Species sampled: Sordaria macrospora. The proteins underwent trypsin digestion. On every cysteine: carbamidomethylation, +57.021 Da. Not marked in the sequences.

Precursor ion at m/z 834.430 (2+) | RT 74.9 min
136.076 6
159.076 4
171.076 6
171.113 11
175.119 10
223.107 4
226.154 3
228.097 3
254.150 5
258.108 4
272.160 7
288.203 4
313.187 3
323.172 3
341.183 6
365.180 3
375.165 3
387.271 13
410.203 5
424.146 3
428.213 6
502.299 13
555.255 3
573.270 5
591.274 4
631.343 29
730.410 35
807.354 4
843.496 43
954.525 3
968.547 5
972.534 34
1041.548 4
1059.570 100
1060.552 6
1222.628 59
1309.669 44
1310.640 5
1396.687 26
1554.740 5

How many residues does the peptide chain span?
Its length is 15 residues.

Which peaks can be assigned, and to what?
1059.570 [y9] | 1222.628 [y10] | 1309.669 [y11] | 843.496 [y7] | 730.410 [y6] | 972.534 [y8] | 631.343 [y5] | 1396.687 [y12] | 387.271 [y3] | 502.299 [y4] | 171.113 [b2] | 175.119 [y1] | 272.160 [b3] | 341.183 [b4-H2O] | 136.076 [imm(Y)] | 428.213 [b5-H2O] | 254.150 [b3-H2O] | 807.354 [b8-H2O] | 288.203 [y2] | 1041.548 [y9-H2O] | 591.274 [b6-H2O] | 159.076 [int. GT] | 954.525 [y8-H2O]

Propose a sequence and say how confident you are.
1. LGTSSYSELVEDVIR: 0.99